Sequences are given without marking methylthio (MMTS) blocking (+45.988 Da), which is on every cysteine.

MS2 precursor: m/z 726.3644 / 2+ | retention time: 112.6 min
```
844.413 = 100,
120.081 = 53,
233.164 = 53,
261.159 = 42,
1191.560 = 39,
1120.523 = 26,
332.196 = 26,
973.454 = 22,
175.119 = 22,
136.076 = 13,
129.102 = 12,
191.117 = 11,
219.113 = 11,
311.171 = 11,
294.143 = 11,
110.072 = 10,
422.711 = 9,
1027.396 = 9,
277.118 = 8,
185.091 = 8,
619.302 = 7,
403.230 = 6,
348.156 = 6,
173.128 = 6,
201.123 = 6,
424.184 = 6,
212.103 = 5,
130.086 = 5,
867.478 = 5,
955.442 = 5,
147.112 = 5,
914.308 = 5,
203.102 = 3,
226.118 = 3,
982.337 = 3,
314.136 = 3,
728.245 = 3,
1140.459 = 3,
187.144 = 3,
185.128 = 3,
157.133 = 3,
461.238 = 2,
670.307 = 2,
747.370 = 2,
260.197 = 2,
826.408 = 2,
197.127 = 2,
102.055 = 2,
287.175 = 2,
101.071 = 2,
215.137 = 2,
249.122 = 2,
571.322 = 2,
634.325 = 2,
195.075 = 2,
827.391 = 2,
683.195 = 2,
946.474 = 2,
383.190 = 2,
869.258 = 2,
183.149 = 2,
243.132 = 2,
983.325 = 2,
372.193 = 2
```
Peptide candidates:
  FLAFEPQSEIDR - 99%
Modified residues: none
Formula: C66H98N16O21
Calculated monoisotopic mass: 1450.7092 Da
Precursor error: +3.4 ppm
Share of listed intensity explained: 74%
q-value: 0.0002
Species: Saccharomyces cerevisiae
Observed mass: 1450.714 Da
Residues whose order the peaks leave open: F1-L2, P6-Q7, S8-E9, I10-D11
Ions assigned:
844.413,y7
120.081,imm. F
233.164,a2
261.159,b2
1191.560,y10
1120.523,y9
332.196,b3
973.454,y8
175.119,y1
191.117,AF-CO internal
219.113,AF internal
422.711,y7^2
277.118,FE internal
619.302,y5
403.230,y3
348.156,AFE internal
955.442,y8-H2O
226.118,PQ internal
185.128,LA internal
157.133,LA-CO internal
461.238,LAFE internal
670.307,PQSEID internal
826.408,y7-H2O
102.055,imm. E
101.071,imm. Q
215.137,EI-CO internal
249.122,FE-CO internal
827.391,y7-NH3
243.132,EI internal

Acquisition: The specimen is from Saccharomyces cerevisiae. Cleaved with trypsin. Instrument for these spectra: Q Exactive.